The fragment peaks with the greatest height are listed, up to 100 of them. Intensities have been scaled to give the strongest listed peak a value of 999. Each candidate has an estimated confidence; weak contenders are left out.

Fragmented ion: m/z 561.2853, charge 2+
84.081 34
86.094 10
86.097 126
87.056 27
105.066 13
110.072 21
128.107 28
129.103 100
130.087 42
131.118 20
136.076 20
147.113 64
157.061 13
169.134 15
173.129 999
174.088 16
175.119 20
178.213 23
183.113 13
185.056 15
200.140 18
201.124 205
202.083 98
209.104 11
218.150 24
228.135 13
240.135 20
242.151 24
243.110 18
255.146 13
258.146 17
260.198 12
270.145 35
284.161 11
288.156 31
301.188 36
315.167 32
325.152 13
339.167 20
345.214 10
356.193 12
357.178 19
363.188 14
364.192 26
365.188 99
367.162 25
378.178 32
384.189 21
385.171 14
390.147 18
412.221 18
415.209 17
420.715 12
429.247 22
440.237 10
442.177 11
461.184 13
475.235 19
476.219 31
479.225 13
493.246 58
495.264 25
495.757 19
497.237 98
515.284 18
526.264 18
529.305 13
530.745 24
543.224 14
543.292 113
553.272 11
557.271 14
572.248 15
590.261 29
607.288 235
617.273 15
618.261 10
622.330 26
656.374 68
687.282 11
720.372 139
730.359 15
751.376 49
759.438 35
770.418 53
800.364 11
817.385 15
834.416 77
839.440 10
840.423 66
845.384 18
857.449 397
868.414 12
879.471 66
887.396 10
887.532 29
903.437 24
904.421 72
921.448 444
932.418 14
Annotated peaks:
84.081	immonium K-NH3
86.097	immonium L/I
87.056	immonium N
129.103	y1-H2O
130.087	y1-NH3
147.113	y1
173.129	a2
174.088	int(SN-CO)
183.113	b2-H2O
200.140	y2-H2O
201.124	b2
202.083	int(SN)
218.150	y2
228.135	int(NL)
243.110	int(NQ)
270.145	b3-H2O
288.156	b3
301.188	y3-CH4SO
315.167	int(ISN)
356.193	int(LNQ)
365.188	y3
384.189	b4-H2O
385.171	b4-NH3
390.147	int(NQM[Oxidation])
429.247	y4-CH4SO
461.184	int(NQM[Oxidation]A)
475.235	y4-H2O
476.219	y4-NH3
493.246	y4
515.284	b5
543.292	y5-CH4SO
590.261	y5-NH3
607.288	y5
656.374	y6-CH4SO
720.372	y6
770.418	y7-CH4SO
817.385	y7-NH3
834.416	y7
840.423	b8-CH4SO
857.449	y8-CH4SO
887.396	b8-NH3
903.437	y8-H2O
904.421	b8
921.448	y8
Plausible peptides:
1) SISNLNQM[Oxidation]AK | 99%
Elemental formula: C45H80N14O17S
Calculated mass: 1120.5547 Da
Precursor error: +1.2 ppm
Share of listed intensity explained: 78%
Neutral mass: 1120.556 Da
Order not fixed by the main ion series: S1-I2

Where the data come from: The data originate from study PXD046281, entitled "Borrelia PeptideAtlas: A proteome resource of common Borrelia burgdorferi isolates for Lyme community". Sample species: Borreliella burgdorferi. Conditions of this sample: run type: fraction series; strain: B31-5A4; extract: total proteome, high pH reversed-phase fractionation; fraction: fraction 3.